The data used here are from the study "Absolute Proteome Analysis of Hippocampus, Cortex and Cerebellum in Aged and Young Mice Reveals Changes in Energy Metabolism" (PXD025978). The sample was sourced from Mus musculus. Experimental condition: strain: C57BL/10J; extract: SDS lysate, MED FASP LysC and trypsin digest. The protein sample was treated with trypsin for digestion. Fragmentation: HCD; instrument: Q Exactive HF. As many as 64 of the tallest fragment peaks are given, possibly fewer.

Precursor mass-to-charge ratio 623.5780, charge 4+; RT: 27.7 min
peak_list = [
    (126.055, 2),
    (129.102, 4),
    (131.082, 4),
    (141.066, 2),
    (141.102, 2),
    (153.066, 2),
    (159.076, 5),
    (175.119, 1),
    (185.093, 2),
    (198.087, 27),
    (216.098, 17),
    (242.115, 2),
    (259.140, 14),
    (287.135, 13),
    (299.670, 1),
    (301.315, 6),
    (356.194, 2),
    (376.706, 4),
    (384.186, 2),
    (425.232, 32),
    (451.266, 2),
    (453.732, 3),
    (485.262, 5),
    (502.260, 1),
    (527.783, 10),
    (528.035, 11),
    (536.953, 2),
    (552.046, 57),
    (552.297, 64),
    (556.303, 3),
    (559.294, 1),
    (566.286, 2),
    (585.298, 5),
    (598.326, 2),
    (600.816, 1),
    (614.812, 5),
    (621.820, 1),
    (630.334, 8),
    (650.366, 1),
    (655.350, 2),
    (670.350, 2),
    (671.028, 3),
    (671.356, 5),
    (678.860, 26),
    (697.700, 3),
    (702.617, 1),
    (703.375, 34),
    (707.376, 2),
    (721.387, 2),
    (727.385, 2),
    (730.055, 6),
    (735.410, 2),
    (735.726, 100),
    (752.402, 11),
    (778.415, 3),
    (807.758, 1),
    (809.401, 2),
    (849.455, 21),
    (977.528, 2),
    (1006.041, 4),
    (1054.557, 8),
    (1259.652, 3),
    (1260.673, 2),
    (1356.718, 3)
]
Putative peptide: ASGAPPGGQQRQGPPQKPPGPAGPTR, probability 0.99
PTMs: none
Formula: C106H171N37O33
Error: -0.4 ppm
Explained intensity: 61%
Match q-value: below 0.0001
Taxon: Mus musculus
Peak annotations: 735.726 is y22+++; 703.375 is y21+++; 425.232 is y9++; 198.087 is b3-H2O+; 678.860 is y14++; 849.455 is y9+; 216.098 is b3+; 259.140 is y2-NH3+; 287.135 is b4+; 752.402 is y8+; 1054.557 is y21++; 671.356 is y20+++ 13C; 159.076 is b2+; 131.082 is a2+; 1006.041 is y20++; 376.706 is y8++; 1356.718 is y14+; 671.028 is y20+++; 778.415 is y24+++; 655.350 is y7+; 141.066 is b2-H2O+; 977.528 is y19++; 598.326 is y6+; 451.266 is int PPQK; 356.194 is y3-NH3+; 384.186 is b5+; 670.350 is y14-NH3++; 175.119 is y1+; 299.670 is y6++; 650.366 is y13++